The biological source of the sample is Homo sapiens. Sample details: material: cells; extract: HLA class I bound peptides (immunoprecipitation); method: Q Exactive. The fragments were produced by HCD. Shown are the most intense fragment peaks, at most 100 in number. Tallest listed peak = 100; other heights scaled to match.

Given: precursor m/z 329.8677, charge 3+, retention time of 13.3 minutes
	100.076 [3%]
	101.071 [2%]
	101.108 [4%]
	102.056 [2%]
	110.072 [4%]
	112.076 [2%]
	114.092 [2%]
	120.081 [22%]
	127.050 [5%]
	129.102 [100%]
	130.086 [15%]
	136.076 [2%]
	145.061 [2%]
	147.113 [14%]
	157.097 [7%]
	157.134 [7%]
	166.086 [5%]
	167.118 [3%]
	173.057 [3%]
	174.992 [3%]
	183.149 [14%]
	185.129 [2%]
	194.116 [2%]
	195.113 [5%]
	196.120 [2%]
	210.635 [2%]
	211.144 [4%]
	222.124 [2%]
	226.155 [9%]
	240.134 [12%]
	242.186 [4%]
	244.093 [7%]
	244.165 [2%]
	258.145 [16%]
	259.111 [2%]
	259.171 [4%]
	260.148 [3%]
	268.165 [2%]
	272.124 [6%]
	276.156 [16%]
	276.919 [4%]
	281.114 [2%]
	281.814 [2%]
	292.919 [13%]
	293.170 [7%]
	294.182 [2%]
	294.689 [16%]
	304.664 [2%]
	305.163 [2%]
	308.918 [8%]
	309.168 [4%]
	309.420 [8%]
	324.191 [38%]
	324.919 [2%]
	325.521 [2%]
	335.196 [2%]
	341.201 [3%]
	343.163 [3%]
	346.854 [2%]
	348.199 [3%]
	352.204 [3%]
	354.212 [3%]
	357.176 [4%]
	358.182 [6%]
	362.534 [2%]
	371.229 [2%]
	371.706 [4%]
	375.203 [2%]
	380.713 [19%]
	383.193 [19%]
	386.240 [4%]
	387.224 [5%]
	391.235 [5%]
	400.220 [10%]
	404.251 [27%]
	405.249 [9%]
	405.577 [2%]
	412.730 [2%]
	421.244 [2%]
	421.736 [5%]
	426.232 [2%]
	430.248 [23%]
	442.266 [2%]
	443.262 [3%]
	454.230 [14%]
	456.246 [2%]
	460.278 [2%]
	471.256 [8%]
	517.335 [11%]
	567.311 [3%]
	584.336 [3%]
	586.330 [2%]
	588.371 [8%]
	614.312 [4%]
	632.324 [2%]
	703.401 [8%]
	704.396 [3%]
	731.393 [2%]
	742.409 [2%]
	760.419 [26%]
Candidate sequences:
* KVGDALKEK - confident, 99%
Monoisotopic mass: 986.5760 Da
Mass error: +5.3 ppm
Intensity explained: 69%
Bond coverage: 8 of 8
Order not fixed by the main ion series: none
Identified fragments:
m/z 147.113: y1
m/z 276.156: y2
m/z 404.251: y3
m/z 517.335: y4
m/z 259.171: y4^2+
m/z 588.371: y5
m/z 294.689: y5^2+
m/z 703.401: y6
m/z 352.204: y6^2+
m/z 760.419: y7
m/z 380.713: y7^2+
m/z 430.248: y8^2+
m/z 400.220: b4
m/z 471.256: b5
m/z 584.336: b6
m/z 421.244: b8^2+
m/z 129.102: y1-H2O
m/z 130.086: y1-NH3
m/z 258.145: y2-H2O
m/z 386.240: y3-H2O
m/z 387.224: y3-NH3
m/z 194.116: y3-NH3^2+
m/z 742.409: y7-H2O
m/z 371.706: y7-H2O^2+
m/z 421.736: y8-NH3^2+
m/z 211.144: b2-NH3
m/z 268.165: b3-NH3
m/z 383.193: b4-NH3
m/z 454.230: b5-NH3
m/z 567.311: b6-NH3
m/z 412.730: b8-NH3^2+
m/z 101.108: a1
m/z 443.262: a5
m/z 324.191: parent-NH3^3+
m/z 145.061: GD-CO internal
m/z 157.097: VG internal
m/z 157.134: AL-CO internal
m/z 173.057: GD internal
m/z 185.129: AL internal
m/z 242.186: LK internal
m/z 244.093: GDA internal
m/z 272.124: VGD internal
m/z 343.163: VGDA internal
m/z 357.176: GDAL internal
m/z 371.229: LKE internal
m/z 442.266: ALKE internal
m/z 102.056: immonium E